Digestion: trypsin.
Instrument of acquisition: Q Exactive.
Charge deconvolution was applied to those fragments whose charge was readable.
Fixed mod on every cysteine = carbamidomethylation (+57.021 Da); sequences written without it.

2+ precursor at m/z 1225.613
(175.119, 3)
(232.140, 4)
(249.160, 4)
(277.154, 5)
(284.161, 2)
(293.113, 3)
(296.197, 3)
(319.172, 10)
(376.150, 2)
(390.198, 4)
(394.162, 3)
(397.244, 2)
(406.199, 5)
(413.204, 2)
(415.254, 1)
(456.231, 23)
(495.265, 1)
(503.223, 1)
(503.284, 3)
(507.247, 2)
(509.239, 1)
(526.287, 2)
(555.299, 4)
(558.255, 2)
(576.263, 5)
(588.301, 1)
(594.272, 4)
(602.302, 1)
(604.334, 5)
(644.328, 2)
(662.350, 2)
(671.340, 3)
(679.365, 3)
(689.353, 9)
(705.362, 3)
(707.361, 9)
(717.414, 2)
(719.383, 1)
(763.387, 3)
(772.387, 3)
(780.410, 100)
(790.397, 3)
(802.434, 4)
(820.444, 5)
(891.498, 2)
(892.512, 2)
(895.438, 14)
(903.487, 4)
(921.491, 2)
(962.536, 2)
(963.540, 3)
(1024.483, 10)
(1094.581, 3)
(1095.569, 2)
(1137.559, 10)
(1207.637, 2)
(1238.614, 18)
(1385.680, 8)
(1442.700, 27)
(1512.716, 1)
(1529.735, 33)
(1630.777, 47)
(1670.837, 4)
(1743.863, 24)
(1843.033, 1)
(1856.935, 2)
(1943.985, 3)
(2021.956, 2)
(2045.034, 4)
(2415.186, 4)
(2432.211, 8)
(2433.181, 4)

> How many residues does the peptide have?
Residues: 22.

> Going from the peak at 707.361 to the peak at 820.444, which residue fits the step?
They sit 113.083 apart, and that matches leucine or isoleucine (L/I) (residue mass 113.084).

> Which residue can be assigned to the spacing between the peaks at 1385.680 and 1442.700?
Gap: 57.020 | Match: glycine (G) | Residue mass: 57.021

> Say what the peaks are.
y1 +R (175.119), y2 +G (232.140), y3 +S (319.172), y4 +H (456.231), y5 +V (555.299), y7 +PQ (780.410), y8 +D (895.438), y9 +E (1024.483), y10 +L (1137.559), y11 +T (1238.614), y12 +F (1385.680), y13 +G (1442.700), y14 +S (1529.735), y15 +T (1630.777), y16 +L (1743.863), y17 +L (1856.935), y18 +S (1943.985), y19 +T (2045.034), b2 +LY (277.154), b3 +E (406.199), b4 +T (507.247), b5 +S (594.272), b6 +L (707.361), b7 +L (820.444), b8 +T (921.491), y7-NH3 (763.387), y14-NH3 (1512.716), b5-H2O (576.263), b6-H2O (689.353), b7-H2O (802.434), b8-H2O (903.487), a2 (249.160), a6 (679.365), internal-YE (293.113), internal-YET-H2O (376.150), internal-YET (394.162), internal-TSLL (415.254)

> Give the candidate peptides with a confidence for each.
LYETSLLTSGFTLEDPQVHSGR
Confidence: high